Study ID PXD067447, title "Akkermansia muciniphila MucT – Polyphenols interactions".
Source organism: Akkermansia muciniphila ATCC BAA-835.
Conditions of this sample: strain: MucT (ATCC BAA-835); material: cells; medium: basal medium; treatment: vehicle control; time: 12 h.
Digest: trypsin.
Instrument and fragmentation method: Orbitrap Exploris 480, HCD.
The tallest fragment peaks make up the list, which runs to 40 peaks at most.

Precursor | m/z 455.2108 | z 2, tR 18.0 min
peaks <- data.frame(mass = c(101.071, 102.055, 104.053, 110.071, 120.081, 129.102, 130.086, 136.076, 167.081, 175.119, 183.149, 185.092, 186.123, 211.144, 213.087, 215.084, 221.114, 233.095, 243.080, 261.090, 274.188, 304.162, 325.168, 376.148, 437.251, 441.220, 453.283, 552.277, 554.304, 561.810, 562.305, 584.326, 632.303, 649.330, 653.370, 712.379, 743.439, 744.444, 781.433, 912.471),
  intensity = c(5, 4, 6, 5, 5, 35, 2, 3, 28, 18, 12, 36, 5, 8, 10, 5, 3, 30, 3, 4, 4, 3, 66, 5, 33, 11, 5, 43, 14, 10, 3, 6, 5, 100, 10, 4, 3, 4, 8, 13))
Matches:
#1 EMPDYVR, confident
PTMs: none
Mass error: +0.9 ppm
Matched intensity: 64%
Cleavages seen: 5 of 6
From protein: Beta-glucanase (Amuc_0698, B2UQ00)
Position in protein: 187-193
Neutral mass: 908.407 Da
Peak annotations:
ion	m/z
y1	175.12
y2	274.19
y3	437.25
y4	552.28
y5	649.33
y5^2	325.17
b2	261.09
y5-17	632.30
b2-18	243.08
a1	102.06
a2	233.10
int. PD-28	185.09
int. PD	213.09
int. PDY	376.15
M immonium	104.05
Y immonium	136.08
Likely also present: GGKPLMQVLHER/3 at m/z 455.59, with y2 304.16, y3 441.22, b5 453.28, y4 554.30, b6 584.33, y5 653.37, b7 712.38, y6 781.43, y7 912.47